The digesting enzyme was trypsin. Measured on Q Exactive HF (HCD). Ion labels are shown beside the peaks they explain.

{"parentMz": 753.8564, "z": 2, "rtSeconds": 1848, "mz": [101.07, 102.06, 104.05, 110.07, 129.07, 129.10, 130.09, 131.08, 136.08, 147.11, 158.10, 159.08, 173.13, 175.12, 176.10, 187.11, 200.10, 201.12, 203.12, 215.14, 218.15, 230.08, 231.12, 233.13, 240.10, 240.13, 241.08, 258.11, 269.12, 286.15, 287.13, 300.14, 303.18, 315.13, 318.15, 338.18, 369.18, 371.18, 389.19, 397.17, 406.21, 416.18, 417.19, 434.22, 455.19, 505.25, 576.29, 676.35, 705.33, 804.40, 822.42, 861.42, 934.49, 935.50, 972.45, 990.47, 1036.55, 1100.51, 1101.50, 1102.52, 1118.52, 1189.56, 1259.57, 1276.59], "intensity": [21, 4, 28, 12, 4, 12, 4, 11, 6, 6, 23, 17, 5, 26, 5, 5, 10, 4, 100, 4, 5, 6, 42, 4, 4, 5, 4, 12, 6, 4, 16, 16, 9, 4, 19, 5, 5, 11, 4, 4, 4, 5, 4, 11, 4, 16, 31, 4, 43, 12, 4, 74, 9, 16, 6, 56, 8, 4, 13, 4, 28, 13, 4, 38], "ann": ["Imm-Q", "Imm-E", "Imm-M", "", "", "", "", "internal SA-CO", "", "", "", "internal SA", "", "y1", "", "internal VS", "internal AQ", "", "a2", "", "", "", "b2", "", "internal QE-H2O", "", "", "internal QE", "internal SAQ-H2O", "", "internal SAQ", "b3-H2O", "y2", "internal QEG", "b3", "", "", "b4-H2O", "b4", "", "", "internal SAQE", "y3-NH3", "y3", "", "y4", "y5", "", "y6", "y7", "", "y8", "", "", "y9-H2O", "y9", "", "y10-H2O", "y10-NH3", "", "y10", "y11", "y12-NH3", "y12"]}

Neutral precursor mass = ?
From (m/z − 1.00728) × 2 we get 1505.698 Da.

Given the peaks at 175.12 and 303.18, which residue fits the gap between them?
Subtraction gives 128.06, which matches the residue mass of glutamine (Q) (128.06).

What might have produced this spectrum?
{"MVSAQEGVEAAMQR": 0.99}